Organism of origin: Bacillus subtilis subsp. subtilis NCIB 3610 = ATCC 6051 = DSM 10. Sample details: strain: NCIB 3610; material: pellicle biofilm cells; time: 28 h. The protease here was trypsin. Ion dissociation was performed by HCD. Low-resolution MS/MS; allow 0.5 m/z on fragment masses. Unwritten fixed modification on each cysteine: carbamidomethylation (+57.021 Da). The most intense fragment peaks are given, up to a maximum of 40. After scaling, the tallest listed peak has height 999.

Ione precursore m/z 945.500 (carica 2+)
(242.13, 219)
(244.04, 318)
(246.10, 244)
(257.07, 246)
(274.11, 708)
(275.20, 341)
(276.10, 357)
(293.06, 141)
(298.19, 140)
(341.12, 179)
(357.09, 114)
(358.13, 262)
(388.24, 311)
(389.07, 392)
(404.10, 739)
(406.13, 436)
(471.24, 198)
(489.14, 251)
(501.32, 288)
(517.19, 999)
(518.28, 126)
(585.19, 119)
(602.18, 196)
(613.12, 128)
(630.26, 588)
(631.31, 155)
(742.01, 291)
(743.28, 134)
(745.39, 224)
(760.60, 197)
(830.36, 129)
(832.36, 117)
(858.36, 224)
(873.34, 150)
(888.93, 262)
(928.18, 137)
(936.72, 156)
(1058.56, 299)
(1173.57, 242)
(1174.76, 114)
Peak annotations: 246.10 a2 | 257.07 y2-H2O or b2-NH3 | 274.11 b2 | 275.20 y2 | 388.24 y3 | 389.07 b3 | 489.14 a4 | 501.32 y4 | 517.19 b4 | 518.28 b4 iso1 | 602.18 a5 | 613.12 b5-NH3 | 630.26 b5 | 631.31 b5 iso1 | 745.39 y6 | 832.36 b7 | 858.36 y7 | 888.93 y15 2+ | 936.72 prec-H2O 2+ | 1058.56 y9 | 1173.57 y10 | 1174.76 y10 iso1
Leading candidate: ICDQISDSILDEILKK (0.99)
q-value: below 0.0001; Source protein: S-adenosylmethionine synthase (metK, P54419); Protein positions: 21-36; Species: Bacillus subtilis; Neutral mass: 1888.985 Da; Order not shown by the fragments: S8-I9, D11-E12